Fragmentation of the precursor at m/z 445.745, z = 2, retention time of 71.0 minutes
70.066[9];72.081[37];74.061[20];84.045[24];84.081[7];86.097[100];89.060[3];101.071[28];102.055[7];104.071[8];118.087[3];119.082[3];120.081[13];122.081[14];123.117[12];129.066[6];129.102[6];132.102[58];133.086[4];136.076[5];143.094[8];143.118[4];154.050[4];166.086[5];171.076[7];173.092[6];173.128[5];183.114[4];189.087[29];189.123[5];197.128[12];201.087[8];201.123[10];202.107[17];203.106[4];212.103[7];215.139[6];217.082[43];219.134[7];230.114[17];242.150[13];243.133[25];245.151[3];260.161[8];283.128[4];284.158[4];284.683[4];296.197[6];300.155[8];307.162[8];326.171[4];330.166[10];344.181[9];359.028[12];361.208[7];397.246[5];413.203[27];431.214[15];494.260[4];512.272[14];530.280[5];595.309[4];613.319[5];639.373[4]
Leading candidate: SELTVTQL - 0.99
Elemental formula: C38H67N9O15; Calculated monoisotopic mass: 889.4757 Da; Matched intensity: 70%; Bonds covered: 6 of 7; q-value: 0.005; Source protein: Kanadaptin (SLC4A1AP, Q9BWU0); Organism: Homo sapiens; Observed mass: 889.475 Da
Assigned peaks: 72.08 V immonium | 74.06 T immonium | 84.05 E-H2O immonium | 86.10 L/I immonium | 101.07 Q immonium | 102.06 E immonium | 132.10 y1 | 173.13 int(TV-CO) | 183.11 int(TV-H2O) | 189.09 a2 | 197.13 int(LT-H2O) | 201.12 int(TV) | 212.10 int(TQ-H2O) | 215.14 int(LT) | 217.08 b2 | 230.11 int(TQ) | 242.15 y2-H2O | 243.13 y2-NH3 | 260.16 y2 | 330.17 b3 | 344.18 y3-NH3 | 361.21 y3 | 413.20 b4-H2O | 431.21 b4 | 512.27 b5-H2O | 530.28 b5 | 613.32 b6-H2O

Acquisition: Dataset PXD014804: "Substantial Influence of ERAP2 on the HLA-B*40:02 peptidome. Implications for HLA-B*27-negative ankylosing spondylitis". Taxon: Homo sapiens. Sample details: strain: HMy2.C1R transfected with HLA-B*40:02; material: B lymphoblastoid cells; extract: HLA class I-bound peptides (W6/32 immunoaffinity, acid elution). No enzymatic digestion preceded the measurement of these peptides. Spectra were recorded on Q Exactive using HCD fragmentation.